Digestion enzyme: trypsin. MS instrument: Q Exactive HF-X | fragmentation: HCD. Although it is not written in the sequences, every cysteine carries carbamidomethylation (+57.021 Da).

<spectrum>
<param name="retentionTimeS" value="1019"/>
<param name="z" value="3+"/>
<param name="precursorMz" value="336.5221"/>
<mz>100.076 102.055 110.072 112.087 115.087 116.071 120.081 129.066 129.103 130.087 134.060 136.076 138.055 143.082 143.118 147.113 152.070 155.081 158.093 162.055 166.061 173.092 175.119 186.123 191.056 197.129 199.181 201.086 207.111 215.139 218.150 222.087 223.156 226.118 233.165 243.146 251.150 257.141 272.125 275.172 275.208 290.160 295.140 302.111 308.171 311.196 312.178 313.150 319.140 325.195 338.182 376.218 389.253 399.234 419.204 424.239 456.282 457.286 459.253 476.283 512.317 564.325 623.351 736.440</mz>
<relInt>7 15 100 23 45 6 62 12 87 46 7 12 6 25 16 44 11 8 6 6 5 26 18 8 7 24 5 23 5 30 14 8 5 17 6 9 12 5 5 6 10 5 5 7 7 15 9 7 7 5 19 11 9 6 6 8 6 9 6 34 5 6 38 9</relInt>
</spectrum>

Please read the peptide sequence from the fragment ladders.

The precursor sits at m/z 336.5221 with charge 3+, so the neutral mass is 1006.544 Da.

Stepping through the y ions from the C-terminus, beginning from water plus a proton (19.018):
y1 147.113: +128.095 = K
y2 275.208: +128.095 = K
y3 389.253: +114.045 = N
y4 476.283: +87.030 = S
y5 623.351: +147.068 = F
y6 736.440: +113.089 = L/I
From: last y ion; to: whole peptide (MH+); difference: 271.11 = perhaps D + R (order unknown)

The b ions, taken from the N-terminus, build up from a proton (1.007):
b2 143.082: +142.075 = a gap consistent with A + A
b3 272.125: +129.043 = E

Putting the steps together: [142.075 Da]ELFSNKK. This is not a full sequence. L is written for L/I.

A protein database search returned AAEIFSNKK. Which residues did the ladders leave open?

AA accounts for the 142.075 gap (calc. 142.074).
Whole peptide: calculated 1006.545 Da, measured 1006.544.

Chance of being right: 0.99
Peak annotations: imm. E = 102.055, a2 = 115.087, imm. F = 120.081, y1-H2O = 129.103, y1-NH3 = 130.087, b2 = 143.082, y1 = 147.113, b3 = 272.125, y2 = 275.208, y5^2 = 312.178, y3 = 389.253, y7-H2O^2 = 424.239, y4-NH3 = 459.253, y4 = 476.283, y5 = 623.351, y6 = 736.440